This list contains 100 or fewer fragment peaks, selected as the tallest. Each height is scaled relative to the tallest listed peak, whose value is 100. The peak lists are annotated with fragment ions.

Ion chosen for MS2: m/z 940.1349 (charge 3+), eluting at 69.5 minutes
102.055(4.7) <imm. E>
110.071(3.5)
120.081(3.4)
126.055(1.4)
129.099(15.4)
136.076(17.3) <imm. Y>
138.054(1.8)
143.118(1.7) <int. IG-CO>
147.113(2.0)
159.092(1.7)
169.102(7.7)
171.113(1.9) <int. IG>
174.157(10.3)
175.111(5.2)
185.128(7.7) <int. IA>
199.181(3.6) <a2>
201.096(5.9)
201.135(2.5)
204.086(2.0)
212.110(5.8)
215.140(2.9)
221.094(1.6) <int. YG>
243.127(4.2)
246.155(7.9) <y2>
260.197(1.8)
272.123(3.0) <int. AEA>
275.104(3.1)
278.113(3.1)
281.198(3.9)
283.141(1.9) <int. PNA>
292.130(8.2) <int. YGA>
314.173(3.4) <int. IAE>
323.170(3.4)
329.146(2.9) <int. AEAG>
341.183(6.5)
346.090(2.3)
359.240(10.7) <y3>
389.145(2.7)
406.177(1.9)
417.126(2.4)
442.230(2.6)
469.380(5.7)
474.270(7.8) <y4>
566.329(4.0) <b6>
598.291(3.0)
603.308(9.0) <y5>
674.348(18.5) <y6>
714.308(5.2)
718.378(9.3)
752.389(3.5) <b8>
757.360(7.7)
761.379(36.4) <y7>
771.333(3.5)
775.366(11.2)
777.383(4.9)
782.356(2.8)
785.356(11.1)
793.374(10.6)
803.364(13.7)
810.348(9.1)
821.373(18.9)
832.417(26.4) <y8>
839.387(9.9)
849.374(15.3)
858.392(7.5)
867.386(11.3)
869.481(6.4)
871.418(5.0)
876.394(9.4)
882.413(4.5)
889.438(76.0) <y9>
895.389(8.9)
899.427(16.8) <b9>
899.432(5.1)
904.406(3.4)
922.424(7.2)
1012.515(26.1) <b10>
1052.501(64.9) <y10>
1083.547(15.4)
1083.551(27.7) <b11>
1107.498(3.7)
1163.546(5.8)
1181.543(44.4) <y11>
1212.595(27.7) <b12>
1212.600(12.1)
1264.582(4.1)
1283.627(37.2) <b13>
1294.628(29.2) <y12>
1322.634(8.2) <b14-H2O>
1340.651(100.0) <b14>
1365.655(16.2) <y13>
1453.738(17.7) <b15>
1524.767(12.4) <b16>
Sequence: IIGPNAGEM[+15.9949]IAEAGLALEYGASAEDIAR, probability 0.99
Formula: C121H196N32O43S; Calculated monoisotopic mass: 2817.3855 Da; Explained intensity: 66%; Backbone bonds with an ion: 20 of 27; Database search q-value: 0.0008; Termini: one end was not made by the enzyme

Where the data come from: The proteins had been digested by trypsin.